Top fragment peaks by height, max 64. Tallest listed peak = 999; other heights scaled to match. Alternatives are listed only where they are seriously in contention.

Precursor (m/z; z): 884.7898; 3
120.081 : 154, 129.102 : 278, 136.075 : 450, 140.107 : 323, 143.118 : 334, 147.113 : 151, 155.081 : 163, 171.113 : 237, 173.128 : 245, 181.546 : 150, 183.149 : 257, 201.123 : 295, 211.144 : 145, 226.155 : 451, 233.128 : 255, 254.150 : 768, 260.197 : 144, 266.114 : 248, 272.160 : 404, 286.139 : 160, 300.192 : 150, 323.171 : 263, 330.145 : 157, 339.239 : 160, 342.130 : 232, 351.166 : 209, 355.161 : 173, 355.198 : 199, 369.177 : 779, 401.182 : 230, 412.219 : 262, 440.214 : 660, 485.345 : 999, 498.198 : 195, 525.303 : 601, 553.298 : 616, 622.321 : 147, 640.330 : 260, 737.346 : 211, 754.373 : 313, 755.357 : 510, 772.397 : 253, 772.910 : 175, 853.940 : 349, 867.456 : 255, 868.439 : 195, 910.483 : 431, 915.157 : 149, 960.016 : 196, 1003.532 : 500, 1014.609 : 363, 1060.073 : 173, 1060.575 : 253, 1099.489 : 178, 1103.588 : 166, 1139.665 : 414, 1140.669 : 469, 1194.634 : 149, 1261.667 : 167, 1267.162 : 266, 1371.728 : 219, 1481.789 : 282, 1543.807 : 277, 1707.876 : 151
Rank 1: EGPYSISVLYGDEEVPRSPFK[Propionyl]VK (confidence 0.35)
Observed mass: 2651.348 Da
Ions assigned: {"1003.532": "y17++", "136.075": "imm Y", "910.483": "y15++", "1014.609": "y8", "853.940": "y14++", "129.102": "y1-H2O", "1543.807": "y13", "1060.575": "y18++ iso1", "266.114": "b3-H2O", "960.016": "y16++", "1060.073": "y18++", "1103.588": "y19++", "120.081": "imm F", "147.113": "y1"}

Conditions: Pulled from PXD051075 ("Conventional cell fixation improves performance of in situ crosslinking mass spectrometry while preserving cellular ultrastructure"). The study's record names Escherichia coli and Homo sapiens. Conditions of this sample: strain: A549; material: cells; treatment: no fixation; dose: 1 mM labeling reagent; time: 30 min labeling; medium: Ham's F-12K with 10% FBS. Protease: trypsin. The instrument was Orbitrap Eclipse, and the fragmentation method was HCD.